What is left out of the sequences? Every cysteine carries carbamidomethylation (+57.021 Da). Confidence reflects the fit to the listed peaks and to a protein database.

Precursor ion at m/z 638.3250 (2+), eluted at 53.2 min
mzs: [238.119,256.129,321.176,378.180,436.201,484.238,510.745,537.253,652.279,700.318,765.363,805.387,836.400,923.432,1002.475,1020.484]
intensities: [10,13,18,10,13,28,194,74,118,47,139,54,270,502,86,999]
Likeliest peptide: AAIPSALDTN[+0.9840]SSK
Assignment confidence: 0.99
PTMs: deamidation on N10
Theoretical neutral mass: 1274.6354 Da
Mass error: +0.0 ppm
Backbone bonds with an ion: 8 of 12
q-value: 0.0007
Protein match: Galectin-3-binding protein (LGALS3BP, Q08380)
Location: 542-554
Species: Homo sapiens
Neutral mass: 1274.635 Da
Order not shown by the fragments: A1-I3, S11-K13
Peak identities:
238.119 int. PSA-H2O
256.129 int. PSA
321.176 y3+
436.201 y4+
484.238 int. PSALD
510.745 y10++
537.253 y5+
652.279 y6+
765.363 y7+
836.400 y8+
923.432 y9+
1002.475 y10-H2O+
1020.484 y10+

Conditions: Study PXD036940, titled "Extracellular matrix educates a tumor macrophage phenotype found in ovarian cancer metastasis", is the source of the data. Origin (species): Homo sapiens. Sample conditions: clinical group: ovarian cancer metastasis; extract: ECM enrichment, urea solubilization, trypsin digest. Proteolytic enzyme: trypsin. Source instrument: Q Exactive.